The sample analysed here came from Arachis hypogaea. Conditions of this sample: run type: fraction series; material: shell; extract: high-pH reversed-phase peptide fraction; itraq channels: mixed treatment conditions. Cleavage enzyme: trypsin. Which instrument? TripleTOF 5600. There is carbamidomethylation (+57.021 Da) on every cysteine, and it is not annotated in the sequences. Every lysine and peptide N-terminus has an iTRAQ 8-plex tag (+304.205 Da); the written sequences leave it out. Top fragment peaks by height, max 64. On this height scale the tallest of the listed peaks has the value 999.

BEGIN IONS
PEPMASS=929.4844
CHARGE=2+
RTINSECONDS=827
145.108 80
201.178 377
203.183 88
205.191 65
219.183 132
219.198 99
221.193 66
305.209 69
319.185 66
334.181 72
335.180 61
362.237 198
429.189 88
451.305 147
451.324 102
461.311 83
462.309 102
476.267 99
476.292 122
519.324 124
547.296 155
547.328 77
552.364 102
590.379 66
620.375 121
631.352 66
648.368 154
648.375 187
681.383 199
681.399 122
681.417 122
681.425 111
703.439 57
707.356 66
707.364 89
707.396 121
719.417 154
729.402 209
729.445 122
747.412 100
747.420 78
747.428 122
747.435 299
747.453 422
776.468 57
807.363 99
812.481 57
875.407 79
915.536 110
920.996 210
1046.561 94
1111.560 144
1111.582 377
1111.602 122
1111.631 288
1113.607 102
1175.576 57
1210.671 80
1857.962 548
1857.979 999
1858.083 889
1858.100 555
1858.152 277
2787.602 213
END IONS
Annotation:
y1 451.324
y2 552.364
y7 1111.582
y8 1210.671
b1 362.237
b3 547.328
b4 648.368
b5 747.428
b7 915.536
b8 1046.561
y7-H2O++ 547.296
b4-NH3 631.352
a3 519.324
a4 620.375
prec-NH3++ 920.996
Candidates, best first:
1. GNATVPAMEMTK [98%]
Modified residues: only the fixed ones
Chemical formula: C65[13C]14H136N20[15N]2O24S2
Calculated mass: 1856.9950 Da
Bond coverage: 8 of 11
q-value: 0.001
Precursor neutral mass: 1856.954 Da
Residues whose order the peaks leave open: N2-A3, P6-A7, E9-M10